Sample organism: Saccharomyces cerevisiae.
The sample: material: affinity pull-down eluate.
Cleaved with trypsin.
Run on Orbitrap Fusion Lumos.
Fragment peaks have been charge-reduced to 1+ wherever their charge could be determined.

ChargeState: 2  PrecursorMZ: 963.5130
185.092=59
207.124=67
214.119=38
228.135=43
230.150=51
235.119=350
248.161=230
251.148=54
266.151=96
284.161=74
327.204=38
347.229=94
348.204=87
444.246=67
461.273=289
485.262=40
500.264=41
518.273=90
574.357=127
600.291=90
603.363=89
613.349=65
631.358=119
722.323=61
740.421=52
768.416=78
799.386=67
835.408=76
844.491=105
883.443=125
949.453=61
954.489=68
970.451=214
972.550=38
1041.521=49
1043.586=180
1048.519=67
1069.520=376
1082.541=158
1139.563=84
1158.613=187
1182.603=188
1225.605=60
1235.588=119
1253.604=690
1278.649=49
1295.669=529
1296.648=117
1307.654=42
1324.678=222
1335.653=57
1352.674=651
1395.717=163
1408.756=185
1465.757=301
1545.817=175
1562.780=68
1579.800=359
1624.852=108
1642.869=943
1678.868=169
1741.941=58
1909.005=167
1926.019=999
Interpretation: PSVPHLHDAQGNVINVTK (98%)
Theoretical neutral mass: 1925.0119 Da
Error: -0.2 ppm
Matched intensity: 84%
Backbone bonds with an ion: 15 of 17
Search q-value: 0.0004
Neutral mass: 1925.011 Da
Residues the ladder does not order: P1-S2, T17-K18
Labelled peaks:
m/z 185.092: b2
m/z 207.124: internal PH-CO
m/z 214.119: internal NV
m/z 228.135: internal IN
m/z 230.150: y2-H2O
m/z 235.119: internal PH
m/z 248.161: y2
m/z 266.151: b3-H2O
m/z 284.161: b3
m/z 327.204: internal NVI
m/z 347.229: y3
m/z 348.204: internal PHL
m/z 444.246: y4-NH3
m/z 461.273: y4
m/z 485.262: internal PHLH
m/z 500.264: b5-H2O
m/z 518.273: b5
m/z 574.357: y5
m/z 600.291: internal PHLHD
m/z 603.363: a6
m/z 613.349: b6-H2O
m/z 631.358: b6
m/z 740.421: a7
m/z 768.416: b7
m/z 844.491: y8
m/z 883.443: b8
m/z 954.489: b9
m/z 972.550: y9
m/z 1043.586: y10
m/z 1082.541: b10
m/z 1139.563: b11
m/z 1158.613: y11
m/z 1225.605: a12
m/z 1235.588: b12-H2O
m/z 1253.604: b12
m/z 1278.649: y12-NH3
m/z 1295.669: y12
m/z 1324.678: a13
m/z 1335.653: b13-NH3
m/z 1352.674: b13
m/z 1408.756: y13
m/z 1465.757: b14
m/z 1545.817: y14
m/z 1562.780: b15-NH3
m/z 1579.800: b15
m/z 1624.852: y15-H2O
m/z 1642.869: y15
m/z 1678.868: b16
m/z 1741.941: y16
m/z 1926.019: precursor